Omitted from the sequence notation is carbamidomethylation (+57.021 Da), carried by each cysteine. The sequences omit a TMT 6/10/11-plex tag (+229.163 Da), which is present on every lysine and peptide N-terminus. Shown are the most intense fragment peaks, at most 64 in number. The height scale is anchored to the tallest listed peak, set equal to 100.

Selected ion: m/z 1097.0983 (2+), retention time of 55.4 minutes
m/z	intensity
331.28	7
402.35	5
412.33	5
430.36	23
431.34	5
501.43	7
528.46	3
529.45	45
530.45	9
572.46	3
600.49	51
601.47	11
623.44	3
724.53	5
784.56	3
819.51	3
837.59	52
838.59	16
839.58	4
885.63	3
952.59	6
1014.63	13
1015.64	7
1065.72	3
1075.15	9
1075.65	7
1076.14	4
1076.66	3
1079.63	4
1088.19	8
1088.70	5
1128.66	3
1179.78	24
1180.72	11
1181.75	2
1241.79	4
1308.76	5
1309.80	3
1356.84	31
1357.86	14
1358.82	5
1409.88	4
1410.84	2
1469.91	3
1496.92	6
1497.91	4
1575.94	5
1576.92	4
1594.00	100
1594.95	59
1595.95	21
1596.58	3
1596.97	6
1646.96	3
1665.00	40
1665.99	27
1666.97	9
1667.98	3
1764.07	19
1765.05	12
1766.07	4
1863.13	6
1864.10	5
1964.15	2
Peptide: TVVAPSTEGGLN(deam)LTSTFLR - 0.99
PTMs: deamidation on N12
Elemental formula: C94[13C]4H162N23[15N]O32
Bond coverage: 13 of 18
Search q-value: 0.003
Residues the ladder does not order: S15-R19
Ion assignments: y5 (623.44), y6 (724.53), y7 (837.59), y8 (952.59), y9 (1065.72), y11 (1179.78), y12 (1308.76), y13 (1409.88), y14 (1496.92), y15 (1594.00), y16 (1665.00), y17 (1764.07), y18 (1863.13), b1 (331.28), b2 (430.36), b3 (529.45), b4 (600.49), b6 (784.56), b7 (885.63), b8 (1014.63), b10 (1128.66), b11 (1241.79), b12 (1356.84), b13 (1469.91), y7-H2O (819.51), y15-H2O (1575.94), y16-H2O (1646.96), b2-H2O (412.33), a2 (402.35), a3 (501.43), a4 (572.46), prec-H2O++ (1088.19), b2 isotope (431.34), b3 isotope (530.45), b4 isotope (601.47), y7 isotope (838.59), b8 isotope (1015.64), y11 isotope (1180.72), y12 isotope (1309.80), b12 isotope (1357.86), y13 isotope (1410.84), y14 isotope (1497.91), y15 isotope (1594.95), y16 isotope (1665.99), y17 isotope (1765.05), y18 isotope (1864.10)

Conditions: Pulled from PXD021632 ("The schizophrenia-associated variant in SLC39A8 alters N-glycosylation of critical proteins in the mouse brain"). Experimental condition: organism: Mus musculus; material: cerebral cortex; time: adult; extract: N-glycopeptides (HILIC and multi-lectin enrichment, PNGase F deglycosylated); fraction: 11. Peptides were produced with trypsin as the protease. The measurements used Orbitrap Fusion Lumos as the mass spectrometer and CID for fragmentation. Fragment m/z values are accurate only to about 0.5.